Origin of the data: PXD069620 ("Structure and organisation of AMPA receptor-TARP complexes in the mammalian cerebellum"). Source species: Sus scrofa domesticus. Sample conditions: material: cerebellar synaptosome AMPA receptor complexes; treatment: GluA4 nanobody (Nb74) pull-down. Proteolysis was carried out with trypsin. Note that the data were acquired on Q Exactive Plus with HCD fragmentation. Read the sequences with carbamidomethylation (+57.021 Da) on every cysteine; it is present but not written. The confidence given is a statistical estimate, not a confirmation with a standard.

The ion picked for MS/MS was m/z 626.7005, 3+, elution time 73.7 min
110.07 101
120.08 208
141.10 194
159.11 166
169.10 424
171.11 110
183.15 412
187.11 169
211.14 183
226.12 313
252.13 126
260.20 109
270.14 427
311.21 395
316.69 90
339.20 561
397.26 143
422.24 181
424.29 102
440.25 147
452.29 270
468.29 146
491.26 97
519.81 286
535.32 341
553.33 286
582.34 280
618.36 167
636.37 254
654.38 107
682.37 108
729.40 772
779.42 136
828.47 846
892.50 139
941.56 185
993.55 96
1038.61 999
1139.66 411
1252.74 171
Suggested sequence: VSTPAGLITPIVFNAHIK
Reliability: 99%
Modified residues: none
Precursor mass error: +1.2 ppm
Matched intensity: 76%
Peptide ends: one end was not made by the enzyme
Assignments:
110.07 101 H immonium
120.08 208 F immonium
141.10 194 ?
159.11 166 a2
169.10 424 b2-H2O
171.11 110 GL internal
183.15 412 PI-CO internal
187.11 169 b2
211.14 183 PI internal
226.12 313 PAG internal
252.13 126 ?
260.20 109 y2
270.14 427 b3-H2O
311.21 395 ?
316.69 90 ?
339.20 561 PAGL internal
397.26 143 y3
422.24 181 ?
424.29 102 ?
440.25 147 ?
452.29 270 PAGLI internal
468.29 146 y4
491.26 97 ?
519.81 286 y9²⁺
535.32 341 ?
553.33 286 PAGLIT internal
582.34 280 y5
618.36 167 y11-NH3²⁺
636.37 254 ?
654.38 107 ?
682.37 108 ?
729.40 772 y6
779.42 136 ?
828.47 846 y7
892.50 139 ?
941.56 185 y8
993.55 96 ?
1038.61 999 y9
1139.66 411 y10
1252.74 171 y11